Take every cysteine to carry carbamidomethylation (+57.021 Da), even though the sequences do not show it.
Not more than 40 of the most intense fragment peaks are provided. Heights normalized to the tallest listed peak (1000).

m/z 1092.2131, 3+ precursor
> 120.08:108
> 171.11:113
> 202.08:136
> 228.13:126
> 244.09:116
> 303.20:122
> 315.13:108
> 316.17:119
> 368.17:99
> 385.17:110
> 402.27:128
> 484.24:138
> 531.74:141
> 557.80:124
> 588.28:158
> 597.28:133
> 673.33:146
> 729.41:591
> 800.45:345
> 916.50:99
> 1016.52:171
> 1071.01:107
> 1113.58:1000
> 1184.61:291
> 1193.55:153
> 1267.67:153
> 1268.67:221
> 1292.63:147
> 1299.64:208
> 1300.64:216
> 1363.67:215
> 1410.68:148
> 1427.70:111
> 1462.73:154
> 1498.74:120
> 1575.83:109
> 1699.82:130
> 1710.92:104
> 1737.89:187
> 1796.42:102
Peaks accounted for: 120.08 immonium F; 171.11 internal VA; 202.08 internal NS; 228.13 internal IN; 244.09 internal QD; 303.20 y3; 315.13 internal AQD; 385.17 internal APSE; 402.27 y4; 484.24 internal PTEVG; 531.74 b10-H2O++; 588.28 b11-H2O++; 597.28 b11++; 673.33 b13-H2O++; 729.41 y7; 800.45 y8; 1016.52 y10; 1113.58 y11; 1184.61 y12; 1193.55 b11; 1292.63 b12; 1299.64 y13; 1300.64 y13 M+1; 1363.67 b13; 1410.68 y14-NH3; 1427.70 y14; 1462.73 b14; 1498.74 y15; 1575.83 b15; 1699.82 y17
Sequence: FNNKGDGPYSLVAVINSAQDAPSEAPTEVGVK
Estimated confidence: fairly confident
Chemical formula: C143H224N38O50
Theoretical neutral mass: 3273.6154 Da
Error: +0.6 ppm
Matched intensity: 82%
Taxon: Homo sapiens
Neutral mass: 3273.617 Da
Order taken from the database: F1-L11, N16-S17, S23-E24, P26-E28, G30-K32

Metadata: Sample from Homo sapiens. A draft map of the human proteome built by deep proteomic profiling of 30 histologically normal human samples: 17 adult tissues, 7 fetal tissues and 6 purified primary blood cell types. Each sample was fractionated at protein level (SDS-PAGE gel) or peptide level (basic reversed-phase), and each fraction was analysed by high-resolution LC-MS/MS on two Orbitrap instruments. Experimental condition: clinical group: histologically normal; time: adult; material: frontal cortex; extract: basic reversed-phase peptide fractionation; method: basic reversed-phase fractionation, LTQ Orbitrap Elite; fraction: 02. Dissociation method: HCD.